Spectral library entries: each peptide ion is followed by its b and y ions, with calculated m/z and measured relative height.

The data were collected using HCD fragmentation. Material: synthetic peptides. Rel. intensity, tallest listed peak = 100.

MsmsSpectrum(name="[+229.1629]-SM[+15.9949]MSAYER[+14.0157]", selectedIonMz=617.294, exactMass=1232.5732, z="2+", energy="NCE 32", msms=[(189.135, 100, "y1"), (317.202, 14, "b1"), (318.177, 3, "y2"), (464.238, 5, "b2"), (481.241, 2, "y3"), (552.278, 9, "y4"), (595.278, 8, "b3"), (639.310, 8, "y5"), (682.310, 4, "b4"), (753.347, 20, "b5"), (770.350, 8, "y6"), (916.411, 10, "b6"), (1045.453, 30, "b7")])

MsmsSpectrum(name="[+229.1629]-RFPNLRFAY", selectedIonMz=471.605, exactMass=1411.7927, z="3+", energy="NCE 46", msms=[(182.081, 93, "y1"), (193.639, 77, "b1++"), (253.118, 16, "y2"), (267.173, 9, "b2++"), (315.700, 9, "b3++"), (372.721, 100, "b4++"), (386.271, 29, "b1"), (429.263, 47, "b5++"), (507.314, 8, "b6++"), (514.272, 9, "y8++"), (533.340, 7, "b2"), (556.288, 23, "y4"), (630.393, 11, "b3"), (669.372, 33, "y5"), (744.435, 34, "b4"), (783.415, 36, "y6"), (857.519, 36, "b5"), (880.468, 45, "y7"), (1027.536, 11, "y8")])

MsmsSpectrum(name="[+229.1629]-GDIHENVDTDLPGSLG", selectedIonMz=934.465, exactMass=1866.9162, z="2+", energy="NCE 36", msms=[(189.123, 4, "y2"), (276.155, 4, "y3"), (287.192, 2, "b1"), (333.177, 3, "y4"), (402.219, 52, "b2"), (430.230, 52, "y5"), (515.303, 32, "b3"), (543.314, 3, "y6"), (555.275, 39, "b8++"), (605.799, 8, "b9++"), (652.362, 40, "b4"), (663.312, 100, "b10++"), (719.854, 9, "b11++"), (781.404, 29, "b5"), (895.447, 21, "b6"), (994.516, 10, "b7"), (1109.542, 15, "b8"), (1210.590, 3, "b9"), (1325.617, 39, "b10"), (1438.701, 6, "b11")])

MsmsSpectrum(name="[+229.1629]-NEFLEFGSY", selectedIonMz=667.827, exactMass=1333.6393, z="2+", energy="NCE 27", msms=[(182.081, 19, "y1"), (269.113, 17, "y2"), (326.135, 5, "y3"), (473.256, 3, "b2"), (602.246, 1, "y5"), (620.324, 15, "b3"), (733.408, 26, "b4"), (862.451, 100, "b5"), (1009.519, 33, "b6"), (1066.541, 26, "b7"), (1153.573, 11, "b8")])

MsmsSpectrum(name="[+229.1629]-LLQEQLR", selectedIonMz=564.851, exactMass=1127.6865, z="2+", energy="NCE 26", msms=[(175.119, 98, "y1"), (288.203, 7, "y2"), (343.254, 66, "b1"), (416.262, 73, "y3"), (456.338, 38, "b2"), (545.304, 12, "y4"), (584.397, 51, "b3"), (673.363, 26, "y5"), (713.440, 100, "b4"), (786.447, 77, "y6"), (841.498, 90, "b5"), (954.582, 74, "b6")])

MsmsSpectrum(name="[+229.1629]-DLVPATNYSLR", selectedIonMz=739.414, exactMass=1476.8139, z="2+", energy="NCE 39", msms=[(175.119, 48, "y1"), (288.203, 6, "y2"), (345.197, 100, "b1"), (375.235, 5, "y3"), (458.281, 93, "b2"), (461.243, 1, "y8++"), (538.298, 6, "y4"), (557.350, 93, "b3"), (652.341, 5, "y5"), (654.402, 2, "b4"), (725.440, 10, "b5"), (753.389, 4, "y6"), (824.426, 4, "y7"), (826.487, 6, "b6"), (921.479, 69, "y8"), (940.530, 10, "b7"), (1020.547, 12, "y9"), (1103.593, 2, "b8"), (1133.631, 27, "y10"), (1190.625, 2, "b9"), (1303.710, 4, "b10")])

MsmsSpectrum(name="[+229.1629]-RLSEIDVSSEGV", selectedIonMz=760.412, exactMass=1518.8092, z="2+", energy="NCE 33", msms=[(118.086, 7, "y1"), (175.108, 13, "y2"), (304.150, 4, "y3"), (386.271, 4, "b1"), (391.182, 4, "y4"), (472.274, 100, "b6++"), (478.214, 4, "y5"), (521.808, 18, "b7++"), (565.324, 25, "b8++"), (577.283, 3, "y6"), (608.840, 19, "b9++"), (673.362, 51, "b10++"), (701.872, 31, "b11++"), (715.430, 6, "b4"), (828.514, 4, "b5"), (943.541, 21, "b6"), (1042.609, 6, "b7"), (1129.641, 6, "b8"), (1216.673, 4, "b9"), (1345.716, 3, "b10"), (1402.738, 2, "b11")])

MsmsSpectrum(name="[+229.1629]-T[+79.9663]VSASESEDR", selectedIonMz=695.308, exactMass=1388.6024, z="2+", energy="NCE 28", msms=[(175.119, 100, "y1"), (290.146, 91, "y2"), (411.184, 72, "b1"), (506.221, 49, "y4"), (510.253, 9, "b2"), (597.285, 9, "b3"), (722.295, 26, "y6"), (793.332, 20, "y7"), (880.364, 55, "y8"), (884.396, 19, "b6"), (979.433, 80, "y9"), (1215.498, 48, "b9")])

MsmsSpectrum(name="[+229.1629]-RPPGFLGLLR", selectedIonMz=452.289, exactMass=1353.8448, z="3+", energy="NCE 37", msms=[(175.119, 92, "y1"), (193.639, 8, "b1++"), (242.166, 2, "b2++"), (286.200, 2, "y5++"), (288.203, 9, "y2"), (290.692, 2, "b3++"), (319.203, 8, "b4++"), (386.271, 8, "b1"), (392.737, 11, "b5++"), (401.287, 8, "y3"), (436.771, 7, "y8++"), (449.279, 11, "b6++"), (458.309, 94, "y4"), (477.790, 100, "b7++"), (485.298, 16, "y9++"), (534.332, 61, "b8++"), (571.393, 45, "y5"), (590.874, 14, "b9++"), (637.398, 1, "b4"), (718.461, 13, "y6"), (775.482, 17, "y7"), (784.467, 3, "b5"), (872.535, 10, "y8"), (954.572, 16, "b7"), (969.588, 19, "y9"), (1067.656, 5, "b8")])

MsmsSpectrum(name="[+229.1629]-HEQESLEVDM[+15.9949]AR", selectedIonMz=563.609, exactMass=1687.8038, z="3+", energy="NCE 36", msms=[(175.119, 25, "y1"), (246.156, 10, "y2"), (248.639, 11, "b2++"), (304.147, 6, "y5++"), (312.669, 100, "b3++"), (367.229, 80, "b1"), (377.190, 85, "b4++"), (393.191, 24, "y3"), (420.706, 90, "b5++"), (477.248, 5, "b6++"), (496.272, 85, "b2"), (508.218, 44, "y4"), (533.248, 5, "y9++"), (541.769, 7, "b7++"), (607.287, 65, "y5"), (624.330, 36, "b3"), (736.329, 72, "y6"), (753.373, 30, "b4"), (840.405, 38, "b5"), (849.413, 18, "y7"), (936.445, 12, "y8"), (953.489, 7, "b6"), (1065.488, 7, "y9"), (1082.532, 7, "b7")])

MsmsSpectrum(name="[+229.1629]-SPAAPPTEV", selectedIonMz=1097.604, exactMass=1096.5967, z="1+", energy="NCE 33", msms=[(317.202, 21, "b1"), (445.229, 10, "y4"), (485.292, 32, "b3"), (542.282, 100, "y5"), (556.329, 90, "b4"), (613.319, 3, "y6"), (653.382, 6, "b5"), (781.409, 8, "y8"), (851.482, 2, "b7"), (980.525, 3, "b8")])

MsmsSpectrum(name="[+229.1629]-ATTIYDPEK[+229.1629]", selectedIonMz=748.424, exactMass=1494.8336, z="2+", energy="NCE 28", msms=[(301.207, 10, "b1"), (376.276, 15, "y1"), (402.255, 7, "b2"), (503.303, 10, "b3"), (505.318, 2, "y2"), (602.371, 100, "y3"), (616.387, 12, "b4"), (717.398, 7, "y4"), (779.450, 6, "b5"), (880.461, 7, "y5"), (894.477, 60, "b6"), (993.545, 2, "y6"), (1094.593, 2, "y7"), (1120.572, 2, "b8"), (1195.641, 2, "y8")])

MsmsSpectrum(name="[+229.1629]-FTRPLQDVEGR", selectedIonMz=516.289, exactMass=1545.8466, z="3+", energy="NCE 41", msms=[(175.119, 45, "y1"), (232.140, 72, "y2"), (317.697, 12, "b3++"), (361.183, 11, "y3"), (377.239, 28, "b1"), (422.766, 6, "b5++"), (457.241, 6, "y8++"), (460.251, 59, "y4"), (478.286, 20, "b2"), (486.795, 6, "b6++"), (535.291, 5, "y9++"), (544.309, 100, "b7++"), (575.278, 27, "y5"), (585.815, 7, "y10++"), (593.843, 10, "b8++"), (658.364, 11, "b9++"), (686.875, 12, "b10++"), (703.337, 26, "y6"), (816.421, 10, "y7"), (913.474, 47, "y8"), (1087.610, 4, "b7")])

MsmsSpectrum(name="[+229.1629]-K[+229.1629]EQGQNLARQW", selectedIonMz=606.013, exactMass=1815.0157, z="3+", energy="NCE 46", msms=[(205.097, 9, "y1"), (294.218, 14, "b1++"), (333.156, 6, "y2"), (358.739, 35, "b2++"), (422.768, 25, "b3++"), (451.279, 29, "b4++"), (489.257, 7, "y3"), (515.308, 57, "b5++"), (572.330, 100, "b6++"), (587.428, 6, "b1"), (628.872, 11, "b7++"), (664.390, 7, "b8++"), (673.378, 14, "y5"), (716.471, 4, "b2"), (787.421, 8, "y6"), (844.529, 4, "b3"), (901.551, 3, "b4"), (915.480, 7, "y7"), (972.501, 9, "y8"), (1029.609, 2, "b5"), (1100.560, 8, "y9"), (1143.652, 4, "b6"), (1229.602, 6, "y10")])